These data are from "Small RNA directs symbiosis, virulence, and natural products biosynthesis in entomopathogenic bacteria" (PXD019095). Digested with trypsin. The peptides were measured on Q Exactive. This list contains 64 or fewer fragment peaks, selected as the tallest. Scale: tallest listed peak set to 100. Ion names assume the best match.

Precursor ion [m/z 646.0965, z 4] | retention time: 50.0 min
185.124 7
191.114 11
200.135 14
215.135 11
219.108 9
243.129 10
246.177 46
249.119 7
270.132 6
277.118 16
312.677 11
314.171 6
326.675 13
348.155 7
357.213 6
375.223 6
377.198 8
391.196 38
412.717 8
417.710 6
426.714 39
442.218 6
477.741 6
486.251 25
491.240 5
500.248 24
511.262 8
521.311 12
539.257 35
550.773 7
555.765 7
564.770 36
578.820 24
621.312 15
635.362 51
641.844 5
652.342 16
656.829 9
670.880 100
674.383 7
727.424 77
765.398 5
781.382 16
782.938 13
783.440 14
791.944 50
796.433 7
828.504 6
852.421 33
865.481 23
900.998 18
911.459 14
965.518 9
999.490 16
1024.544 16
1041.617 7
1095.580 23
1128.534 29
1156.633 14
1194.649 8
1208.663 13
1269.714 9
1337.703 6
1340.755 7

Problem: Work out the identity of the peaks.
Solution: y3 +EVK = 375.22; y9++ = 521.31; y10 +D = 1156.63; y10++ = 578.82; y11 +L = 1269.71; y11++ = 635.36; y12 +A = 1340.76; y12++ = 670.88; y13++ +L = 727.42; y14++ +E = 791.94; y15++ +F = 865.48; y16++ +A = 901.00; y17++ +E = 965.52; b5 = 539.26; b5++ = 270.13; b6 +L = 652.34; b6++ = 326.68; b7 +E = 781.38; b7++ = 391.20; b8 +A = 852.42; b8++ = 426.71; b9 +F = 999.49; b9++ = 500.25; b10 +E = 1128.53; b10++ = 564.77; b11++ +L = 621.31; b12++ +A = 656.83; y3-H2O = 357.21; y14-H2O++ = 782.94; b8-H2O++ = 417.71; b9-H2O++ = 491.24; b10-H2O++ = 555.77; a5 = 511.26; precursor-NH3++++ = 641.84; int LA = 185.12; int AF-CO = 191.11; int LE-CO = 215.14; int AF = 219.11; int LE = 243.13; int FE-CO = 249.12; int FE = 277.12; int LEA = 314.17; int EAF = 348.16; y14-H2O++ 13C = 783.44

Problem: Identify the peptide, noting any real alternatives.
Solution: SGKEHLEAFELALDNVRPTVEVK, 99%

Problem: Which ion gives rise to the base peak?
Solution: m/z 670.880 is due to y12++, that is, the last 12 residues (ALDNVRPTVEVK), charge 2+.

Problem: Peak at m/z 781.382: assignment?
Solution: m/z 781.382 is identified as b7, representing the first 7 residues (SGKEHLE), charge 1+.

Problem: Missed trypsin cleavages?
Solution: Count: 1. Location: after K3.

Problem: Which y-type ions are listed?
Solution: y3, y9, y10, y11, y12, y13, y14, y15, y16 and y17.